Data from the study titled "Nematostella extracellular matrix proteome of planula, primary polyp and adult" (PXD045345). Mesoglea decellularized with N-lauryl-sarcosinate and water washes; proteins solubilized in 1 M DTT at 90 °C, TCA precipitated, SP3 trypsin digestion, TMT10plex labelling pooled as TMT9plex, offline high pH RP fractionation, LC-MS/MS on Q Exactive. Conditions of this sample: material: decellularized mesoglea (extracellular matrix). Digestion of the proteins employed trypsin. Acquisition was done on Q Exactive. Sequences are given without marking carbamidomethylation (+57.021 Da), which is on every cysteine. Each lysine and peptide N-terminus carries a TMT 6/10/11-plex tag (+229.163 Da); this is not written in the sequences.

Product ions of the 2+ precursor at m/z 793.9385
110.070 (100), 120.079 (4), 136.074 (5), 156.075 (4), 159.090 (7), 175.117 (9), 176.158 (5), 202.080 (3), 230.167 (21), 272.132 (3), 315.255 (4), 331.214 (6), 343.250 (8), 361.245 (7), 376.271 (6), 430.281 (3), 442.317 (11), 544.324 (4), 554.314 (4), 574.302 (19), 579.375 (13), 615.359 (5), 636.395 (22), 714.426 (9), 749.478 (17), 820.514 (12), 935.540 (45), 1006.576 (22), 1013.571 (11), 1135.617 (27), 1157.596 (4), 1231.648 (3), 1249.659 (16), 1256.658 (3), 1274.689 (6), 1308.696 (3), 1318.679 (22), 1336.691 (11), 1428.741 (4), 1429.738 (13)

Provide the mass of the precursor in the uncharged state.
Result 1585.862 Da; calc: (m/z − 1.00728) × 2.

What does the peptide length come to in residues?
Length: 12 residues.

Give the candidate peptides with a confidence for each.
TVNAVIADWVNR [99%]

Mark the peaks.
175.117: y1
574.302: y4
1157.596: y10
1256.658: y11
331.214: b1
430.281: b2
544.324: b3
615.359: b4
714.426: b5
1013.571: b8
272.132: y2-NH3
159.090: immonium W
230.167: tag ion

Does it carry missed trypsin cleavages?
It has none.

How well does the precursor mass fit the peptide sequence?
We calculate m/z 793.9462, so the error is -9.8 ppm.

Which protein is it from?
Uncharacterized protein (NEMVEDRAFT_v1g213049, A7SJ27), residues 317 to 328.

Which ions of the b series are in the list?
b1, b2, b3, b4, b5 and b8.